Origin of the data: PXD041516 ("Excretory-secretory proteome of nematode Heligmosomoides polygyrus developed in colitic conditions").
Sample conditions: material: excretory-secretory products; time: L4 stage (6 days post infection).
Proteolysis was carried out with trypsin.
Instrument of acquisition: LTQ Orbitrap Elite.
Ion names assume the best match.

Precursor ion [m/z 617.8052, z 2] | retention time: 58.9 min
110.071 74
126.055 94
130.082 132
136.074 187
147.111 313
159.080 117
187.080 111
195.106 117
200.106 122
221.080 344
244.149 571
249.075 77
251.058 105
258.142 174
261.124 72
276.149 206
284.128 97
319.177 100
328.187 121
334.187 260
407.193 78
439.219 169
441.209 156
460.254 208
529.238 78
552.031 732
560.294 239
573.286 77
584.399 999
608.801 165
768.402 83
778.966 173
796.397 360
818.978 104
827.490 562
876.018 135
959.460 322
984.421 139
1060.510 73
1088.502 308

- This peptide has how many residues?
  11 residues in total.

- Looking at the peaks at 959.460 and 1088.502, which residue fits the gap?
  The difference is 129.042, which corresponds to glutamate (E), residue mass 129.043.

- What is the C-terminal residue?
  K (lysine).

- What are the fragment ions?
  - y1, 147.111
- y3, 439.219
- y8++, 460.254
- y10++, 560.294
- b5, 529.238
- b8, 796.397
- b9, 959.460
- b10, 1088.502
- y2-H2O, 258.142
- a8, 768.402
- a10, 1060.510
- precursor-H2O++, 608.801
- immonium Y, 136.074

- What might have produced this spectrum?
  DAEGRPAVYEK
Estimated probability: 99%

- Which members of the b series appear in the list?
  b5, b8, b9 and b10.

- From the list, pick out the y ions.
  y1, y3, y8 and y10.

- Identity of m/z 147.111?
  Ion y1 is the peak at m/z 147.111: the last residue (K), charge 1+.

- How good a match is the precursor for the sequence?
  Calc. m/z 617.8068, error -2.5 ppm.